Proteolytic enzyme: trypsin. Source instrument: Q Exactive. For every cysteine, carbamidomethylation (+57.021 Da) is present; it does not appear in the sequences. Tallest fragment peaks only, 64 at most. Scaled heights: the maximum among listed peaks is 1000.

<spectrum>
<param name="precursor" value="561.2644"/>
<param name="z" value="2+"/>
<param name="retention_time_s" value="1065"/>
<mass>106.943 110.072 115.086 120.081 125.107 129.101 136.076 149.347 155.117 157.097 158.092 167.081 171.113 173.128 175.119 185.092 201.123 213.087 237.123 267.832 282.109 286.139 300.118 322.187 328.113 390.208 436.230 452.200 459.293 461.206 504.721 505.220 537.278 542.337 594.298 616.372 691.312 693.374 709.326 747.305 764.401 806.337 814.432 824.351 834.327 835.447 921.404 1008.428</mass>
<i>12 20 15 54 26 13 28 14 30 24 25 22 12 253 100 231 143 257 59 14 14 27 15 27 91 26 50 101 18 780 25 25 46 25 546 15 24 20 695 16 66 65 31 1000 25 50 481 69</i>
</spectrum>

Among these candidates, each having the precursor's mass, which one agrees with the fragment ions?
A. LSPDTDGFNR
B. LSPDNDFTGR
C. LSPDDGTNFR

LSPDDGTNFR, choice C. Matches (b and y ions) = 9 for A, 8 for B and 12 for C.

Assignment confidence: 0.99
What each peak is:
175.119 y1 +R
322.187 y2 +F
436.230 y3 +N
537.278 y4 +T
594.298 y5 +G
709.326 y6 +D
824.351 y7 +D
921.404 y8 +P
461.206 y8(2+)
1008.428 y9 +S
504.721 y9(2+)
201.123 b2 +LS
158.092 y1-NH3
691.312 y6-H2O
806.337 y7-H2O
452.200 y8-H2O(2+)
173.128 a2
157.097 SP-CO internal
167.081 SP-H2O internal
185.092 SP internal
213.087 PD internal
282.109 SPD-H2O internal
300.118 SPD internal
328.113 PDD internal
120.081 imm. F
505.220 y9(2+) M+1